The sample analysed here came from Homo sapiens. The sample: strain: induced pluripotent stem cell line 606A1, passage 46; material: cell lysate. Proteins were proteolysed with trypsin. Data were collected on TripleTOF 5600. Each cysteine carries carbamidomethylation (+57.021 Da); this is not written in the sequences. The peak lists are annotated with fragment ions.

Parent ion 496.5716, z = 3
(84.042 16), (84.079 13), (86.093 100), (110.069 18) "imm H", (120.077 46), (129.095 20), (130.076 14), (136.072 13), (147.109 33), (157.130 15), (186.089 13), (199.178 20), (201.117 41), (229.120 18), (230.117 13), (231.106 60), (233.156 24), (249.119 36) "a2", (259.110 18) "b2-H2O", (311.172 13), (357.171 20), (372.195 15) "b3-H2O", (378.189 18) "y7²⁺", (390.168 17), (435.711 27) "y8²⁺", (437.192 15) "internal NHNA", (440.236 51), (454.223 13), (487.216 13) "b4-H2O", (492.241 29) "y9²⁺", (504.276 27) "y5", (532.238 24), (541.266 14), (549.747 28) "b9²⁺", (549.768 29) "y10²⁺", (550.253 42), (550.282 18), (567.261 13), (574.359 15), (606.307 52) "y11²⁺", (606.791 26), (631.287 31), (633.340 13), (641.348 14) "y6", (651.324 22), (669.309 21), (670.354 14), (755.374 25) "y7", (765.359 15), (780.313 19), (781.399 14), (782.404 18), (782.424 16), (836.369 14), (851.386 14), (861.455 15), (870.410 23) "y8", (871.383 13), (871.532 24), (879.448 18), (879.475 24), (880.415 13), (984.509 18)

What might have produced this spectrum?
#1 EFLDLDNHNAATK (prob. 99%)

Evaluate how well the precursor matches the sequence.
The mass error is -8.2 ppm, as the calculated m/z is 496.5757.

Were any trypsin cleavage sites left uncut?
There are none.

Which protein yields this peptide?
Chromatin remodeling regulator CECR2 (CECR2, Q9BXF3), residues 1315 to 1327.

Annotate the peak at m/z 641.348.
m/z 641.348 is identified as y6, representing the last 6 residues (HNAATK), charge 1+.